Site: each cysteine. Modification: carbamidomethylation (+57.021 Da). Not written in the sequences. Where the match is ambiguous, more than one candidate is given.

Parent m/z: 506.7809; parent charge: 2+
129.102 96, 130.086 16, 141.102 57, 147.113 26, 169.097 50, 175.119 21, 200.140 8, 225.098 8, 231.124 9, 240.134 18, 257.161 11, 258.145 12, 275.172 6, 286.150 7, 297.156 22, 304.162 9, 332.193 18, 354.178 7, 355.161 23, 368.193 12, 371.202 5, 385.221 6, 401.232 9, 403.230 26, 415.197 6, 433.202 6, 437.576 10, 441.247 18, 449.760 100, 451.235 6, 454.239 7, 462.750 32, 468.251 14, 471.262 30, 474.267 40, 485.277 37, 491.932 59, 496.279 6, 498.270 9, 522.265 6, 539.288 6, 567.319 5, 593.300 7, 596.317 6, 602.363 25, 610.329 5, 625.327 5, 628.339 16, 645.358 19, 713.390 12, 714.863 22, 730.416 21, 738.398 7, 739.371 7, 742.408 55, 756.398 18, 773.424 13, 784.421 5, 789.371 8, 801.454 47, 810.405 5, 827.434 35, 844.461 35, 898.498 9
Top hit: APAQK(carb)AAGQK
Posterior probability: 90%
Molecular formula: C42H73N15O14 | Monoisotopic mass: 1011.5461 Da | Mass error: +1.1 ppm | Share of listed intensity explained: 50% | Cleavages seen: 9 of 9 | Neutral mass: 1011.547 Da
Labelled peaks:
129.102: y1-H2O
141.102: a2
169.097: b2
474.267: y5
844.461: y8
827.434: y8-NH3
462.750: y9-NH3(2+)
471.262: y9(2+)
403.230: y4
147.113: y1
297.156: b6-NH3(2+)
756.398: y7-NH3
240.134: b3
332.193: y3
628.339: y6-NH3
130.086: y1-NH3
773.424: y7
368.193: b4
258.145: y2-NH3
257.161: y2-H2O
498.270: precursor-NH3(2+)
593.300: b6-NH3
522.265: b5-NH3
275.172: y2
539.288: b5
385.221: y4-H2O
371.202: int. AQK(carb)
610.329: b6

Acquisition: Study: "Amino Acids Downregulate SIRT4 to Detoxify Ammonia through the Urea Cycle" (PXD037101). The sample was obtained from Mus musculus. Experimental condition: material: liver; extract: carbamyl-lysine peptide immunoenrichment. Protein digestion was performed with trypsin. For these measurements the instrument was Orbitrap Fusion Lumos and fragmentation was done by HCD.